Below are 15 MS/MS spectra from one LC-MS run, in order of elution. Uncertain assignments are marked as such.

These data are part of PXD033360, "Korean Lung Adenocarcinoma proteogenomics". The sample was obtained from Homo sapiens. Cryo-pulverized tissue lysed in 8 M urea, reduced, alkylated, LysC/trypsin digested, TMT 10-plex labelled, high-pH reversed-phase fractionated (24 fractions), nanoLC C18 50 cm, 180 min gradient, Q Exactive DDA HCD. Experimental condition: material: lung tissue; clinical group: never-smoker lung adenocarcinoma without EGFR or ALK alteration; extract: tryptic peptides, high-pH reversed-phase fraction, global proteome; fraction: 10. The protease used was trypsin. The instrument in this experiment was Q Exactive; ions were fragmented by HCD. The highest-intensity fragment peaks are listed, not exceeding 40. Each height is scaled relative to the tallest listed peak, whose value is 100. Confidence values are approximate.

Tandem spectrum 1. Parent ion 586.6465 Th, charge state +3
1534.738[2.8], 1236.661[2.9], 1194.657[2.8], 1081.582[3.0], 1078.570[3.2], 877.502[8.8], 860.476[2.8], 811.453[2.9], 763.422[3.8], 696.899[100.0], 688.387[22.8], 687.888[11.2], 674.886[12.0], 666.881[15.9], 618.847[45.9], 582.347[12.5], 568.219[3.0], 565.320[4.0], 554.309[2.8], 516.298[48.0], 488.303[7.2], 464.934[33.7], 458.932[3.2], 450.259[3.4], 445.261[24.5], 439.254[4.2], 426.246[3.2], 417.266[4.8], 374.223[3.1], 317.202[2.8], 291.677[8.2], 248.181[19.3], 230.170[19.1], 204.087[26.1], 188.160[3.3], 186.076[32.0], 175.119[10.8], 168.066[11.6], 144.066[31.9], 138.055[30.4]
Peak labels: 138.055 [HexNAc fragment] | 144.066 [HexNAc fragment] | 168.066 [HexNAc-2H2O] | 175.119 [y1] | 186.076 [HexNAc-H2O] | 204.087 [HexNAc] | 230.170 [tag ion] | 291.677 [y5^2] | 317.202 [b1] | 374.223 [b2] | 417.266 [a3] | 439.254 [y8^2] | 445.261 [b3] | 464.934 [Y0^3] | 488.303 [a4] | 516.298 [b4] | 565.320 [y5-17] | 582.347 [y5] | 696.899 [Y0^2] | 763.422 [y7-17] | 811.453 [b7] | 860.476 [y8-17] | 877.502 [y8]
Plausible peptides:
1) [+229.1629]-SGAAPPTPPRGR with O-linked sugar of composition HexNAc1Hex1 (+365.132 Da) (unlocalised) (90%)

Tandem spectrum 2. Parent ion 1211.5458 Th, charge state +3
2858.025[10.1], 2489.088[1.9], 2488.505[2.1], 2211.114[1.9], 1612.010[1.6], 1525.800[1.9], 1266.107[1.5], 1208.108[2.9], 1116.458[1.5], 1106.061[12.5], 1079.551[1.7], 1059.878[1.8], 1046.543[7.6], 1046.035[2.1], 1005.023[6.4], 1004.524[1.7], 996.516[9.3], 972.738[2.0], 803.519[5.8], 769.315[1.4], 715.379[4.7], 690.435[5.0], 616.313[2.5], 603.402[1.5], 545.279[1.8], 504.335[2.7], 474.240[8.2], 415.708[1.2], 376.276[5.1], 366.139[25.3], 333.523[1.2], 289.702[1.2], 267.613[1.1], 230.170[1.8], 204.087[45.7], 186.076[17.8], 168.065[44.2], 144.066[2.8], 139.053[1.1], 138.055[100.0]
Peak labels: 138.055 [HexNAc fragment] | 144.066 [HexNAc fragment] | 168.065 [HexNAc-2H2O] | 186.076 [HexNAc-H2O] | 204.087 [HexNAc] | 230.170 [tag ion] | 366.139 [HexHexNAc] | 376.276 [y1] | 474.240 [b2] | 504.335 [y2] | 545.279 [b3] | 603.402 [y3] | 616.313 [b4] | 690.435 [y4] | 715.379 [b5] | 803.519 [y5] | 1004.524 [Y0^2] | 1005.023 [Y0^2+i] | 1106.061 [Y1^2] | 2211.114 [Y1]
Plausible peptides:
1) [+229.1629]-EDAAVN[+1622.5816]C[+57.0215]TDISVQK[+229.1629] isolated at M+2 (90%)

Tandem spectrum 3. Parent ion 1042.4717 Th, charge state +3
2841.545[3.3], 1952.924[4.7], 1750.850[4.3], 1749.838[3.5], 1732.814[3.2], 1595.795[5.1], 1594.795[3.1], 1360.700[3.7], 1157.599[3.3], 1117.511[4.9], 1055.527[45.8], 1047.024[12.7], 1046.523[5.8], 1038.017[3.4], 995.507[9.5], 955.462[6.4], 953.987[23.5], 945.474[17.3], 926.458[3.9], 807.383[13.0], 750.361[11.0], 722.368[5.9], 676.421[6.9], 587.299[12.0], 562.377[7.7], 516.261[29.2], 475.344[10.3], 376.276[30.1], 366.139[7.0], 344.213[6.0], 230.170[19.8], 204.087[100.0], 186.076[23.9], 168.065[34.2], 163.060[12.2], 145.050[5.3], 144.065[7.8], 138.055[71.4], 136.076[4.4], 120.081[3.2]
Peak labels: 120.081 [imm F] | 136.076 [imm Y] | 138.055 [HexNAc fragment] | 144.065 [HexNAc fragment] | 168.065 [HexNAc-2H2O] | 186.076 [HexNAc-H2O] | 204.087 [HexNAc] | 230.170 [tag ion] | 344.213 [b1] | 366.139 [HexHexNAc] | 376.276 [y1] | 475.344 [y2] | 516.261 [b3] | 562.377 [y3] | 587.299 [b4] | 676.421 [y4] | 722.368 [a5] | 750.361 [b5] | 807.383 [b6] | 953.987 [Y0^2] | 1055.527 [Y1^2] | 1117.511 [b8]
Plausible peptides:
1) [+229.1629]-NGDAYGFYN[+1216.4229]NSVK[+229.1629] isolated at M+2 (90%)

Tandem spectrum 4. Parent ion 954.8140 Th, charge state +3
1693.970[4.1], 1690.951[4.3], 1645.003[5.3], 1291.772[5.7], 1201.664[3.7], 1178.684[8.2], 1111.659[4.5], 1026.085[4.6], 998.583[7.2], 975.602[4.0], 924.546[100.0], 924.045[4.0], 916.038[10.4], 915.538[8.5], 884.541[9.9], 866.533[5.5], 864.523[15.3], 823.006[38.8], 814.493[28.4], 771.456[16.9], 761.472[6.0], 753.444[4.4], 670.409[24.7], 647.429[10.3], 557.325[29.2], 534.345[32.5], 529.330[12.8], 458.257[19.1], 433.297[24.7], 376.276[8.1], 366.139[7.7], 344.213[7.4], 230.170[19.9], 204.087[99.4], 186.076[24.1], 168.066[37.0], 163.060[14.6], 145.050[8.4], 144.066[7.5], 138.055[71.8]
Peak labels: 138.055 [HexNAc fragment] | 144.066 [HexNAc fragment] | 168.066 [HexNAc-2H2O] | 186.076 [HexNAc-H2O] | 204.087 [HexNAc] | 230.170 [tag ion] | 344.213 [b1] | 366.139 [HexHexNAc] | 376.276 [y1] | 433.297 [y2] | 458.257 [b2] | 529.330 [a3] | 534.345 [y3] | 557.325 [b3] | 647.429 [y4] | 670.409 [b4] | 753.444 [b5-18] | 761.472 [y5] | 771.456 [b5] | 823.006 [Y0^2] | 866.533 [b6-18] | 884.541 [b6] | 924.546 [Y1^2] | 975.602 [y7] | 998.583 [b7] | 1026.085 [Y2^2] | 1111.659 [b8] | 1645.003 [Y0]
Plausible peptides:
1) [+229.1629]-NNVITLN[+1216.4229]ITGK[+229.1629] isolated at M+1 (90%)

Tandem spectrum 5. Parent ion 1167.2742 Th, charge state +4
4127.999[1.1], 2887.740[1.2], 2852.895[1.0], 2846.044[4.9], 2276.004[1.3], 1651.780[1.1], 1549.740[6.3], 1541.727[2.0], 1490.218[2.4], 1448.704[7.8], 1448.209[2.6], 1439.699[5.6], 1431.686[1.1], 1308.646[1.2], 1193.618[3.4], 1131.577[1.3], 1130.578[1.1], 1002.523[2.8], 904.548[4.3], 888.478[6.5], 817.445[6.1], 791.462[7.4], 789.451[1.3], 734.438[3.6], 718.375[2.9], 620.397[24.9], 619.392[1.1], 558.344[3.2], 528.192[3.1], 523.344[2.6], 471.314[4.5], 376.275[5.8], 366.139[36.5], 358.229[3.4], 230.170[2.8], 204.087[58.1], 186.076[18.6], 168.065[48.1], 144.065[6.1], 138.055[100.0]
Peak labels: 138.055 [HexNAc fragment] | 144.065 [HexNAc fragment] | 168.065 [HexNAc-2H2O] | 186.076 [HexNAc-H2O] | 204.087 [HexNAc] | 230.170 [tag ion] | 358.229 [b1] | 366.139 [HexHexNAc] | 376.275 [y1] | 471.314 [b2] | 523.344 [y2] | 528.192 [Hex2HexNAc] | 558.344 [b3] | 620.397 [y3] | 718.375 [b4] | 734.438 [y4] | 789.451 [a5] | 791.462 [y5] | 817.445 [b5] | 888.478 [b6] | 904.548 [y6] | 1002.523 [b7] | 1130.578 [b8] | 1131.577 [b8+i] | 1193.618 [y8] | 1308.646 [y9] | 1448.209 [Y0^2] | 1448.704 [Y0^2+i] | 1549.740 [Y1^2] | 1651.780 [y13] | 2276.004 [b19]
Plausible peptides:
1) [+229.1629]-QLSC[+57.0215]VANQNGSQADC[+57.0215]ELGNPFK[+229.1629] with an N-glycan of about 1769 Da, composition not settled, taking the precursor as the M+2 isotope peak (90%)

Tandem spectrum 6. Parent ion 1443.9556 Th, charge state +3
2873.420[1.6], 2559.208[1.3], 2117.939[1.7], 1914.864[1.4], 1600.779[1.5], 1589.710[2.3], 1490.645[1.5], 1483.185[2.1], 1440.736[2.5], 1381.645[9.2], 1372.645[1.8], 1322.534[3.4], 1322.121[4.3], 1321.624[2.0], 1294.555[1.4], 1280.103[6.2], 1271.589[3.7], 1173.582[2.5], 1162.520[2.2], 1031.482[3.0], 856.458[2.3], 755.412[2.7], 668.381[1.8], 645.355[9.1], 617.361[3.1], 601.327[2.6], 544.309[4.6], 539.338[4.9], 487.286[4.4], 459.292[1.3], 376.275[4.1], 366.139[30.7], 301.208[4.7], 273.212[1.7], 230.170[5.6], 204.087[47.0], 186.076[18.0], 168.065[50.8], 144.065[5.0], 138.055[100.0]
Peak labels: 138.055 [HexNAc fragment] | 144.065 [HexNAc fragment] | 168.065 [HexNAc-2H2O] | 186.076 [HexNAc-H2O] | 204.087 [HexNAc] | 230.170 [tag ion] | 273.212 [a1] | 301.208 [b1] | 366.139 [HexHexNAc] | 376.275 [y1] | 459.292 [a2] | 487.286 [b2] | 539.338 [y2] | 544.309 [b3] | 617.361 [a4] | 645.355 [b4] | 668.381 [y3] | 755.412 [y4] | 856.458 [y5] | 1031.482 [b7] | 1162.520 [b8] | 1280.103 [Y0^2] | 1381.645 [Y1^2] | 1483.185 [Y2^2] | 1490.645 [b11] | 1589.710 [b12] | 1914.864 [y14] | 2559.208 [Y0]
Plausible peptides:
1) [+229.1629]-AWGTPC[+57.0215]EMC[+57.0215]PAVNTSEYK[+229.1629], glycosylated (about 1769 Da of glycan, composition uncertain), taking the precursor as the M+2 isotope peak (90%)

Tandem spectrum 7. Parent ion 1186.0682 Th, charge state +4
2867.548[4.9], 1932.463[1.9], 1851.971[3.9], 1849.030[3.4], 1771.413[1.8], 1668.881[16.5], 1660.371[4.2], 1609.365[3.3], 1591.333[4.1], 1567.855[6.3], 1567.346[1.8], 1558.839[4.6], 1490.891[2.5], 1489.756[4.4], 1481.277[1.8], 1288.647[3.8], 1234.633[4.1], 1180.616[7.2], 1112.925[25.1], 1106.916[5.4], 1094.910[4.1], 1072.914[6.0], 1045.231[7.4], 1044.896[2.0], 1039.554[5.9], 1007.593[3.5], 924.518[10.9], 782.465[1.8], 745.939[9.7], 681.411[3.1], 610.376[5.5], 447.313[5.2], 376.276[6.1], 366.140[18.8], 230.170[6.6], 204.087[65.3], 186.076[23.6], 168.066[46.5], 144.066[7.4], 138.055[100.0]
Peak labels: 138.055 [HexNAc fragment] | 144.066 [HexNAc fragment] | 168.066 [HexNAc-2H2O] | 186.076 [HexNAc-H2O] | 204.087 [HexNAc] | 230.170 [tag ion] | 366.140 [HexHexNAc] | 376.276 [y1] | 447.313 [y2] | 610.376 [y3] | 681.411 [y4] | 745.939 [b8^2] | 782.465 [y5] | 924.518 [b11^2] | 1007.593 [b4] | 1045.231 [Y0^3] | 1112.925 [Y1^3] | 1180.616 [Y2^3] | 1234.633 [Y3^3] | 1288.647 [Y4^3] | 1567.346 [Y0^2] | 1567.855 [Y0^2+i] | 1668.881 [Y1^2] | 1932.463 [Y4^2]
Plausible peptides:
1) [+229.1629]-QK[+229.1629]YELRVDLEDFENNTAYAK[+229.1629], glycosylated (about 1607 Da of glycan, composition uncertain), taking the precursor as the M+1 isotope peak (90%)

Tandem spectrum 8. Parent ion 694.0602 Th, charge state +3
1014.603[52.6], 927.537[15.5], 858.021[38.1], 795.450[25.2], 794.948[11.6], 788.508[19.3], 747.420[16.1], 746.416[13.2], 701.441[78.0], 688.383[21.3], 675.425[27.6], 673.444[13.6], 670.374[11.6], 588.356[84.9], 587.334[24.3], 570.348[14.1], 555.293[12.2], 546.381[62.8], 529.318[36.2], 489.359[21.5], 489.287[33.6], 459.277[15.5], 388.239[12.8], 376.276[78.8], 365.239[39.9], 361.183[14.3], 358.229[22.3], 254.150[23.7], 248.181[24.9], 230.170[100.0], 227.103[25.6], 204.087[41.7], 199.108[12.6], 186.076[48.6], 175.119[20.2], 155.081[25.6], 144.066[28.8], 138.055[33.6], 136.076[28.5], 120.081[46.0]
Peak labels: 138.055 [HexNAc fragment] | 144.066 [HexNAc fragment] | 186.076 [HexNAc-H2O] | 199.108 [int. PE-28] | 204.087 [HexNAc] | 227.103 [int. PE] | 230.170 [tag ion] | 376.276 [y1] | 388.239 [b2] | 459.277 [y6^2] | 489.287 [b3] | 489.359 [y2] | 546.381 [y3] | 570.348 [b4-18] | 588.356 [b4] | 673.444 [a5] | 675.425 [y4] | 701.441 [b5] | 788.508 [y5] | 858.021 [Y0^2] | 927.537 [b7] | 1014.603 [y7]
Plausible peptides:
1) [+229.1629]-SATVIPEIEGIK[+229.1629] plus O-linked sugar of composition HexNAc1Hex1 (+365.132 Da), site not determined (90%)

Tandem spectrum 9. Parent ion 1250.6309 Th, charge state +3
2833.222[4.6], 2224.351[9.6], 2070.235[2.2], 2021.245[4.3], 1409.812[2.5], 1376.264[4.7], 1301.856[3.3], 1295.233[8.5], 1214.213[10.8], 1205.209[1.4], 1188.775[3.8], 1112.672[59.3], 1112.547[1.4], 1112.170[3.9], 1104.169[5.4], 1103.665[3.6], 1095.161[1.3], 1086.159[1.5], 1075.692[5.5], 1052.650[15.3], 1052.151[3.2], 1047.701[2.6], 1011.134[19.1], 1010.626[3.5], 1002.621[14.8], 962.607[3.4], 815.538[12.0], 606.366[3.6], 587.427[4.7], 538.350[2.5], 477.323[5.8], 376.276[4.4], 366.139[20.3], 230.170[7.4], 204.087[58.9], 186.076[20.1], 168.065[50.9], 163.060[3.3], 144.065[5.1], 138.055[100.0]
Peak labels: 138.055 [HexNAc fragment] | 144.065 [HexNAc fragment] | 168.065 [HexNAc-2H2O] | 186.076 [HexNAc-H2O] | 204.087 [HexNAc] | 230.170 [tag ion] | 366.139 [HexHexNAc] | 376.276 [y1] | 477.323 [y2] | 538.350 [b5^2] | 587.427 [b1] | 606.366 [y3] | 815.538 [b3] | 962.607 [b4] | 1011.134 [Y0^2] | 1047.701 [a5] | 1075.692 [b5] | 1112.672 [Y1^2] | 1188.775 [b6] | 1214.213 [Y2^2] | 1295.233 [Y3^2] | 1301.856 [b7] | 1376.264 [Y4^2] | 2021.245 [Y0] | 2224.351 [Y1]
Plausible peptides:
1) [+229.1629]-K[+229.1629]LDFIILNETK[+229.1629], glycosylated (about 1728 Da of glycan, composition uncertain), taking the precursor as the M+1 isotope peak (90%)

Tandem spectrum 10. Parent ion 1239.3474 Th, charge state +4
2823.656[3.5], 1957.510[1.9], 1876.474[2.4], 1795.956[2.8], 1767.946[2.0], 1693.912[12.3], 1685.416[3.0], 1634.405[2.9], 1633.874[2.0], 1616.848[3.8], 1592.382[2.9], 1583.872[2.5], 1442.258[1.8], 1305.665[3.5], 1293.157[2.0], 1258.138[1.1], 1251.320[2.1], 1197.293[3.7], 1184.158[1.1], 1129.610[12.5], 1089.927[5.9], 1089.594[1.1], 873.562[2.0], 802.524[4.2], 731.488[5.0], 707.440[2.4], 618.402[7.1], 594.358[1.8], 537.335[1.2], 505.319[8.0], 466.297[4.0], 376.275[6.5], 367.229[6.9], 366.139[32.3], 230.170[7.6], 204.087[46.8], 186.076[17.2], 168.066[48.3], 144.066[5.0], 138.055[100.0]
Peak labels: 138.055 [HexNAc fragment] | 144.066 [HexNAc fragment] | 168.066 [HexNAc-2H2O] | 186.076 [HexNAc-H2O] | 204.087 [HexNAc] | 230.170 [tag ion] | 366.139 [HexHexNAc] | 367.229 [b1] | 376.275 [y1] | 466.297 [b2] | 505.319 [y2] | 537.335 [b3] | 594.358 [b4] | 618.402 [y3] | 707.440 [b5] | 731.488 [y4] | 802.524 [y5] | 873.562 [y6] | 1129.610 [Y1^3] | 1197.293 [Y2^3] | 1251.320 [Y3^3] | 1592.382 [Y0^2] | 1693.912 [Y1^2] | 1876.474 [Y3^2] | 1957.510 [Y4^2]
Plausible peptides:
1) [+229.1629]-HVAGLWAGLRETNTTSQMQAALLEK[+229.1629], glycosylated (about 1769 Da of glycan, composition uncertain), taking the precursor as the M+2 isotope peak (90%)

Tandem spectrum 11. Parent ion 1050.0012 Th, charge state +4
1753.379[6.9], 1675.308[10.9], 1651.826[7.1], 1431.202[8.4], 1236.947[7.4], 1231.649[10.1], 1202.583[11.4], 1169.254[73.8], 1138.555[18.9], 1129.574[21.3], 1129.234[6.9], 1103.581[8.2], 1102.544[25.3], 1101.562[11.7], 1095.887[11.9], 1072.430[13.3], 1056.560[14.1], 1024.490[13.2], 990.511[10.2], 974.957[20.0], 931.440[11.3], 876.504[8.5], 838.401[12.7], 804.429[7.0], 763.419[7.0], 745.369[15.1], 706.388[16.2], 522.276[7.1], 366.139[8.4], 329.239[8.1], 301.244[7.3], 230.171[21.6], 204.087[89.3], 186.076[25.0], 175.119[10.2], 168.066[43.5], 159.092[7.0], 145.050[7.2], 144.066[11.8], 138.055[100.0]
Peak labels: 138.055 [HexNAc fragment] | 144.066 [HexNAc fragment] | 159.092 [imm W] | 168.066 [HexNAc-2H2O] | 175.119 [y1] | 186.076 [HexNAc-H2O] | 204.087 [HexNAc] | 230.171 [tag ion] | 301.244 [a1] | 329.239 [b1] | 366.139 [HexHexNAc] | 522.276 [int. PNRPG] | 706.388 [y6] | 745.369 [y13^2] | 838.401 [y15^2] | 931.440 [y16^2] | 974.957 [y17^2] | 1024.490 [y18^2] | 1056.560 [y9-17] | 1101.562 [Y0^3] | 1102.544 [y20^2] | 1169.254 [Y1^3] | 1236.947 [Y2^3] | 1651.826 [Y0^2] | 1753.379 [Y1^2]
Plausible peptides:
1) [+229.1629]-VN[+892.3172]GTWLQAGVVSWGEGC[+57.0215]AQPNRPGIYTR isolated at M+2 (90%)

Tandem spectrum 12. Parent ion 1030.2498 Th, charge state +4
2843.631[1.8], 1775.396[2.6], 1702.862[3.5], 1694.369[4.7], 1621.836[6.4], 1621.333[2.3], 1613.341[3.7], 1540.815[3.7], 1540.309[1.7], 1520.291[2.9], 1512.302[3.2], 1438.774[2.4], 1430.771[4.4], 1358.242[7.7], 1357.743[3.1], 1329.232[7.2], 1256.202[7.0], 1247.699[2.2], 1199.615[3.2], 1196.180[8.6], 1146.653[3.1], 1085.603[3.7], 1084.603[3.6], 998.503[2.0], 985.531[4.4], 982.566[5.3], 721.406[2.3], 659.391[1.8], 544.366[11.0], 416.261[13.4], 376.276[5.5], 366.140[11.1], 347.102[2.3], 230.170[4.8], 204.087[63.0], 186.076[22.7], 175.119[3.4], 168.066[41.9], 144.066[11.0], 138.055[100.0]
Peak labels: none
Plausible peptides: not identified

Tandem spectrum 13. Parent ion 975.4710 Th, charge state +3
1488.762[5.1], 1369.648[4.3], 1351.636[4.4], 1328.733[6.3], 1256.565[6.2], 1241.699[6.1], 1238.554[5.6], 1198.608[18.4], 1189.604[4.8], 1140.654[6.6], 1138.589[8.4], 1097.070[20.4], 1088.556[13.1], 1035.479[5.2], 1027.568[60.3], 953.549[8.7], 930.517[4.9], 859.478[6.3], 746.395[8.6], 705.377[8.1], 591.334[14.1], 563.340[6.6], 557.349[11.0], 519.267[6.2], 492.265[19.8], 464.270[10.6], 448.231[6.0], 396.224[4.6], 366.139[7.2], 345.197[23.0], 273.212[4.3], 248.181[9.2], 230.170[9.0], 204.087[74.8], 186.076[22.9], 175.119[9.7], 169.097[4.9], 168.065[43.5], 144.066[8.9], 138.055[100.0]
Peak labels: 138.055 [HexNAc fragment] | 144.066 [HexNAc fragment] | 168.065 [HexNAc-2H2O] | 169.097 [int. PA] | 175.119 [y1] | 186.076 [HexNAc-H2O] | 204.087 [HexNAc] | 230.170 [tag ion] | 345.197 [b1] | 366.139 [HexHexNAc] | 396.224 [int. PALN] | 448.231 [y3] | 464.270 [a2] | 492.265 [b2] | 519.267 [y4] | 563.340 [a3] | 591.334 [b3] | 705.377 [b4] | 746.395 [y6] | 859.478 [y7] | 930.517 [y8] | 1027.568 [y9] | 1035.479 [b7-18] | 1097.070 [Y0^2] | 1140.654 [y10] | 1198.608 [Y1^2] | 1241.699 [y11] | 1328.733 [y12] | 1488.762 [y13]
Plausible peptides:
1) [+229.1629]-DFVN[+730.2644]C[+57.0215]STLPALNLASWR isolated at M+1 (90%)

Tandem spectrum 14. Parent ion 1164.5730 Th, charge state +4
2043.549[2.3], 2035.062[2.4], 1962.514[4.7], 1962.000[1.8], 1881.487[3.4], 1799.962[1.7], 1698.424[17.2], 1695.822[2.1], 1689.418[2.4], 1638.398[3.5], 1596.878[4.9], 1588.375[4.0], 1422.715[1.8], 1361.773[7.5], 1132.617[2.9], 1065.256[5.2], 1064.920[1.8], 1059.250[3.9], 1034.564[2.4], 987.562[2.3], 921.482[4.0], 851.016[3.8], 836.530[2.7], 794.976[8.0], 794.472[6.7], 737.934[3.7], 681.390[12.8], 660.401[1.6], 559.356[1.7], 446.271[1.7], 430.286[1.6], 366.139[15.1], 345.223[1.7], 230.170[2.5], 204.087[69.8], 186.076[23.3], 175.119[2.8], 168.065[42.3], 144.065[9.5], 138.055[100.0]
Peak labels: 138.055 [HexNAc fragment] | 144.065 [HexNAc fragment] | 168.065 [HexNAc-2H2O] | 175.119 [y1] | 186.076 [HexNAc-H2O] | 204.087 [HexNAc] | 230.170 [tag ion] | 345.223 [y3] | 366.139 [HexHexNAc] | 430.286 [b2] | 446.271 [y4] | 559.356 [y5] | 660.401 [y6] | 681.390 [b10^2] | 737.934 [b11^2] | 794.472 [b12^2] | 794.976 [b12^2+i] | 836.530 [b5] | 851.016 [b13^2] | 921.482 [y8] | 987.562 [b16^2] | 1034.564 [y9] | 1064.920 [Y0^3] | 1065.256 [Y0^3+i] | 1132.617 [Y1^3] | 1361.773 [b10] | 1596.878 [Y0^2] | 1698.424 [Y1^2] | 1799.962 [Y2^2] | 1962.000 [Y4^2] | 1962.514 [Y4^2+i]
Plausible peptides:
1) [+229.1629]-LSLHRPALEDLLLGSEAN[+1460.5288]LTC[+57.0215]TLTGLR isolated at M+2 (90%)

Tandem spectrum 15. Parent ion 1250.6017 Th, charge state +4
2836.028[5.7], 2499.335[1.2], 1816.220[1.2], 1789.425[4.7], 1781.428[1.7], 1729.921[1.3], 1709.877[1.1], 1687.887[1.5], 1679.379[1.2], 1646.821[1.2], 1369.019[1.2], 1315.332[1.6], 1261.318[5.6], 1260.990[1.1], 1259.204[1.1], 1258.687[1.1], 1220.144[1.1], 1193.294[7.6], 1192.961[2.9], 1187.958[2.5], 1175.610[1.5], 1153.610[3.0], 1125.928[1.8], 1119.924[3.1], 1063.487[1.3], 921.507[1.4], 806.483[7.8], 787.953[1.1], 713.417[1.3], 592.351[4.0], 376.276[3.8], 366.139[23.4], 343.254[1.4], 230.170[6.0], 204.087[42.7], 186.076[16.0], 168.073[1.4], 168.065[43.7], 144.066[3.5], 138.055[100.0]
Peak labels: 138.055 [HexNAc fragment] | 144.066 [HexNAc fragment] | 168.065 [HexNAc-2H2O] | 186.076 [HexNAc-H2O] | 204.087 [HexNAc] | 230.170 [tag ion] | 343.254 [b1] | 366.139 [HexHexNAc] | 376.276 [y1] | 592.351 [y3] | 713.417 [y8^2] | 806.483 [y5] | 921.507 [y6] | 1193.294 [Y1^3] | 1260.990 [Y2^3] | 1261.318 [Y2^3+i] | 1369.019 [Y4^3] | 1687.887 [Y0^2] | 1789.425 [Y1^2]
Plausible peptides:
1) [+229.1629]-LGAC[+57.0215]N[+1622.5816]DTLQQLMEVFK[+229.1629]FDTISEK[+229.1629] isolated at M+2 (90%)